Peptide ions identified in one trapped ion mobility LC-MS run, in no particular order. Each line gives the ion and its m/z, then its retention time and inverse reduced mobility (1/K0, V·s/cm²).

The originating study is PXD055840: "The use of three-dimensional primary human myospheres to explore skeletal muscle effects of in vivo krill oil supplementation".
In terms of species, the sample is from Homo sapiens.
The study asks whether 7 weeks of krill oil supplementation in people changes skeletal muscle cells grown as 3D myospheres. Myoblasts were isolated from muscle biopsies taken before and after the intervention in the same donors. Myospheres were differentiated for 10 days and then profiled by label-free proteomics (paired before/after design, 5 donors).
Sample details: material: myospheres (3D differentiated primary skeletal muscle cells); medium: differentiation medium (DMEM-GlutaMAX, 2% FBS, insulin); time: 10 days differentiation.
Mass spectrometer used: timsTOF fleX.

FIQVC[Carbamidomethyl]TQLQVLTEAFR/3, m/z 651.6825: 41.9 min, 1/K0 0.879
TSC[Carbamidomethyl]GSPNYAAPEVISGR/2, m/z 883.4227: 20.9 min, 1/K0 1.038
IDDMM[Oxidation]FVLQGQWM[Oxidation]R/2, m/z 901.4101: 34.6 min, 1/K0 1.068
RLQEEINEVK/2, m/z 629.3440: 12.3 min, 1/K0 0.909
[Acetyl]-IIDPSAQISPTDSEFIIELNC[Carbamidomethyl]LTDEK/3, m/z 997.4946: 39.7 min, 1/K0 1.146
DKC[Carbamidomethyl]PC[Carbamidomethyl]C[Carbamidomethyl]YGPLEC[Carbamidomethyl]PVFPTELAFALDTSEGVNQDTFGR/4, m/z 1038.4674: 42.0 min, 1/K0 1.151
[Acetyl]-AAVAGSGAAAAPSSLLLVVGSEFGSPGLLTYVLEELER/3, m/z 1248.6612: 42.2 min, 1/K0 1.264
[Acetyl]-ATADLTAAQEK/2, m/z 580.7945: 17.5 min, 1/K0 0.857
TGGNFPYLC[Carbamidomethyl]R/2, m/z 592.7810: 24.6 min, 1/K0 0.860
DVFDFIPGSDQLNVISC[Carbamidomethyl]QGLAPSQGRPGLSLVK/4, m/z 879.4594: 41.4 min, 1/K0 1.038
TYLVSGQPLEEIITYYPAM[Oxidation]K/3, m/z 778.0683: 39.1 min, 1/K0 0.952
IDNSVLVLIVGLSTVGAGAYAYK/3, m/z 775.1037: 42.1 min, 1/K0 1.070
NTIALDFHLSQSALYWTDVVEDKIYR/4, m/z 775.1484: 41.9 min, 1/K0 0.967
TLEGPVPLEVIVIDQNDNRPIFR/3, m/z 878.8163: 39.1 min, 1/K0 0.985
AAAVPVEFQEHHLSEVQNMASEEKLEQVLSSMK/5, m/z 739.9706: 34.6 min, 1/K0 0.919
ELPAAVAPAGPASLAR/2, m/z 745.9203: 26.2 min, 1/K0 0.992
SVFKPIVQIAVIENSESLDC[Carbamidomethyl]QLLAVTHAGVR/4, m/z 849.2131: 41.3 min, 1/K0 1.047
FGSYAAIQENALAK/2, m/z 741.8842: 25.2 min, 1/K0 0.972
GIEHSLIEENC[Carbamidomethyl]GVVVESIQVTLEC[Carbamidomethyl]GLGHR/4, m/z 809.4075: 40.9 min, 1/K0 1.021
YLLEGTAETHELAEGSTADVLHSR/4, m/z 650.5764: 26.7 min, 1/K0 0.927
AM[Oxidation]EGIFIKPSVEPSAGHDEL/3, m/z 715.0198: 27.3 min, 1/K0 0.863
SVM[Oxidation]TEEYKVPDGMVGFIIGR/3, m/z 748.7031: 35.5 min, 1/K0 0.874
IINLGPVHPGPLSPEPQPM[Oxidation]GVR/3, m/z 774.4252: 28.5 min, 1/K0 0.900
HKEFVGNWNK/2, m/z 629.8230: 11.0 min, 1/K0 0.898
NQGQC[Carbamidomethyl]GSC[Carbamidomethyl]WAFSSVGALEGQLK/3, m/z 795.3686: 35.6 min, 1/K0 1.041